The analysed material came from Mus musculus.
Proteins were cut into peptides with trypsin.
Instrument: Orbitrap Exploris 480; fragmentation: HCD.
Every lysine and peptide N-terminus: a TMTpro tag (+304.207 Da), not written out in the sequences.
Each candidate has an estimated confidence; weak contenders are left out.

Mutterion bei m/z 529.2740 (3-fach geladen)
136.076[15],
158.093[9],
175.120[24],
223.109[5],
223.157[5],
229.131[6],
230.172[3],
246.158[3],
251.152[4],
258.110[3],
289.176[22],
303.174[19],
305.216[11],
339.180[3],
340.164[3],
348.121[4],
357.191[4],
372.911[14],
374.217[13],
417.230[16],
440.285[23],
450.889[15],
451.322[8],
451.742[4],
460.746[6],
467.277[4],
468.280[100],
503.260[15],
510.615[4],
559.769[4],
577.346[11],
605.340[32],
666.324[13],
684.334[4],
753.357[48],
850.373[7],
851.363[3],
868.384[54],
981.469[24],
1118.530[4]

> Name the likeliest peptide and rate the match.
YHLDSYEQAR (confidence 0.99)

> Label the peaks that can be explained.
b1+: 468.280
y7+: 868.384
y6+: 753.357
b2+: 605.340
y1+: 175.120
y8+: 981.469
a1+: 440.285
b2++: 303.174
b4++: 417.230
y4+: 503.260
imm Y: 136.076
y5+: 666.324
y3+: 374.217
cleaved tag: 305.216
a2+: 577.346
y1-NH3+: 158.093
y7-H2O+: 850.373
b5++: 460.746
y2-NH3+: 229.131
internal-HL-CO: 223.157
internal-HL: 251.152
y9++: 559.769
y3-NH3+: 357.191
b5-H2O++: 451.742
y9+: 1118.530
y2+: 246.158
internal-EQ: 258.110
y7-NH3+: 851.363

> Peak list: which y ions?
y1, y2, y3, y4, y5, y6, y7, y8 and y9.

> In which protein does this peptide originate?
ATP-binding cassette sub-family C member 9 (Abcc9, P70170), residues 648 to 657.